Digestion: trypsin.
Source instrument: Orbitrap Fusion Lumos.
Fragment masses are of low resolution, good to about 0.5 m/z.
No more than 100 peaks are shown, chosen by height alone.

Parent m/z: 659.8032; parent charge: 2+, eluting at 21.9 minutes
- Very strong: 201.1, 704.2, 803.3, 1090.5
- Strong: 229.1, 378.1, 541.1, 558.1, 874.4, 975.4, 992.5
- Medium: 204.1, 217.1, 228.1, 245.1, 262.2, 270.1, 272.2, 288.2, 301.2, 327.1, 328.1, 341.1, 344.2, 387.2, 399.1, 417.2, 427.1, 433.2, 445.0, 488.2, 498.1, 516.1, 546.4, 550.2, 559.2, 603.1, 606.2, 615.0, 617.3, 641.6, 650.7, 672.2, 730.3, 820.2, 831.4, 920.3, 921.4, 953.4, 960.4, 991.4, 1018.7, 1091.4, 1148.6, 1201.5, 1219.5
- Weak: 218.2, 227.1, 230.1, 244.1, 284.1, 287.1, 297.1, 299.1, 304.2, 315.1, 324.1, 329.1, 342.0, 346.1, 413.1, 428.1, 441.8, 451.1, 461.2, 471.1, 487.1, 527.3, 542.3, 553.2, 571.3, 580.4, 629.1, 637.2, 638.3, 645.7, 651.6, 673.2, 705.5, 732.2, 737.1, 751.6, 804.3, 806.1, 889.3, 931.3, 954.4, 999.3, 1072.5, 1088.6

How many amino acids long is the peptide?
13 residues long.

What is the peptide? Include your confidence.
{"[+42.0106]-EGGGKPNSSSNSR": "95%"}

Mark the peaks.
262.2: y2; 550.2: y5; 637.2: y6; 1090.5: y11; 229.1: b2; 471.1: b5; 244.1: y2-H2O; 245.1: y2-NH3; 201.1: a2; 315.1: a4; 650.7: p-H2O++; 1091.4: y11 13C

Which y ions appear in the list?
y2, y5, y6 and y11.